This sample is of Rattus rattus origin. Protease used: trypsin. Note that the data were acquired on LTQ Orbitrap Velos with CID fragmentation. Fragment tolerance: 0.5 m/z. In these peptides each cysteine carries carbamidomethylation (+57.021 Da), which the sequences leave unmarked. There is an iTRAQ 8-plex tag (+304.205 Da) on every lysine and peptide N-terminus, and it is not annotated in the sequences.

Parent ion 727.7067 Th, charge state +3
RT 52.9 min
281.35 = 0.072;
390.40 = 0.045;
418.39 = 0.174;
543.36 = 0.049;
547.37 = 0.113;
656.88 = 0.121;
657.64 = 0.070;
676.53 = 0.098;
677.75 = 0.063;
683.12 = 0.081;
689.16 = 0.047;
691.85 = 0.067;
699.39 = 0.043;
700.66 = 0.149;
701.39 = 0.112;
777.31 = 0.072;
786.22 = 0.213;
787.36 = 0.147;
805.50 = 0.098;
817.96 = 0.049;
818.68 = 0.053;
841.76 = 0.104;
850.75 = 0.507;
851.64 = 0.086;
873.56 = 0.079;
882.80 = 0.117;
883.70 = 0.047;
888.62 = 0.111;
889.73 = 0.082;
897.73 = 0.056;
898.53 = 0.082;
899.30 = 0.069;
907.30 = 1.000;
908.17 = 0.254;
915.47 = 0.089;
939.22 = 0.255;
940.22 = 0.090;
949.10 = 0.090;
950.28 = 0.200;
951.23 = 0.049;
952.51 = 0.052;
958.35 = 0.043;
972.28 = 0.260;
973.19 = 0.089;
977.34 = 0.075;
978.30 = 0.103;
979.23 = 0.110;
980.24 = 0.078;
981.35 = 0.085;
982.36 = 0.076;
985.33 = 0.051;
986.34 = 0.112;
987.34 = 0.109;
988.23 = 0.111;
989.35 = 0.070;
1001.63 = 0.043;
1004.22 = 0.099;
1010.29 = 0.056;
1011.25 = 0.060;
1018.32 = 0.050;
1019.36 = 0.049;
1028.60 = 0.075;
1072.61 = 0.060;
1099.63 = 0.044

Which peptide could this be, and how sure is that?
- IEEEM[Oxidation]LALQNERTER, probability 99%

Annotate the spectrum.
281.35 → y4 2+
390.40 → a1
418.39 → b1
543.36 → y4-H2O
547.37 → b2
676.53 → b3
689.16 → y11 2+
805.50 → b4
817.96 → y13 2+
882.80 → y14 2+
952.51 → b5
1004.22 → b14 2+
1028.60 → y8-NH3
1099.63 → y9-NH3

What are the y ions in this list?
y4, y11, y13 and y14.

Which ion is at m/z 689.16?
The peak at m/z 689.16 is assigned to y11 2+, which represents the last 11 residues (MLALQNERTER), charge 2+.